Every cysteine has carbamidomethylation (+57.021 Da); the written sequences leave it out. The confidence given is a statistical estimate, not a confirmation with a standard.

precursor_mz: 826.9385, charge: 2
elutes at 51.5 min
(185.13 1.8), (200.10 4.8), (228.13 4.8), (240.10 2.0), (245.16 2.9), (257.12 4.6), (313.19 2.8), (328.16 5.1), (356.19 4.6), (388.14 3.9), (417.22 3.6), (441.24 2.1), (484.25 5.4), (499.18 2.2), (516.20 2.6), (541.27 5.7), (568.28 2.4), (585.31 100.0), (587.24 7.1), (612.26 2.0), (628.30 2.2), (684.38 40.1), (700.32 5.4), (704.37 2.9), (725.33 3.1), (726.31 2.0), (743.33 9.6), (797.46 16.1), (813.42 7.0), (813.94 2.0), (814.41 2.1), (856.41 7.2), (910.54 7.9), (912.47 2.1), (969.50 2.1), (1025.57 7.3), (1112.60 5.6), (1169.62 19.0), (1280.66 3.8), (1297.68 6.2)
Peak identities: 200.10 int. AQ | 228.13 b2 | 257.12 int. QQ | 328.16 int. AQQ | 356.19 b3 | 388.14 int. QGSD | 417.22 y4 | 484.25 b4 | 541.27 b5 | 568.28 y6-NH3 | 585.31 y6 | 628.30 b6 | 684.38 y7 | 704.37 y14-H2O^2 | 725.33 b7-H2O | 726.31 b7-NH3 | 743.33 b7 | 797.46 y8 | 856.41 b8 | 910.54 y9 | 969.50 b9 | 1025.57 y10 | 1112.60 y11 | 1169.62 y12 | 1280.66 y13-NH3 | 1297.68 y13
Putative IDs:
  (carb)-LAQQGSDLIVPAGGQR (99%)
Elemental formula: C69H117N23O24 | Monoisotopic mass: 1651.8642 Da | Precursor error: -1.0 ppm | Protein's organism: Homo sapiens | Order not shown by the fragments: L1-A2, P11-A12, G13-R16

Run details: The sample originates from Homo sapiens. Recorded for this sample: strain: BT-474; material: cultured breast cancer cells; extract: full proteome, hydrophilic strong anion exchange fractionation; fraction: 4. Digestion protease: trypsin. Fragment ions were generated by HCD.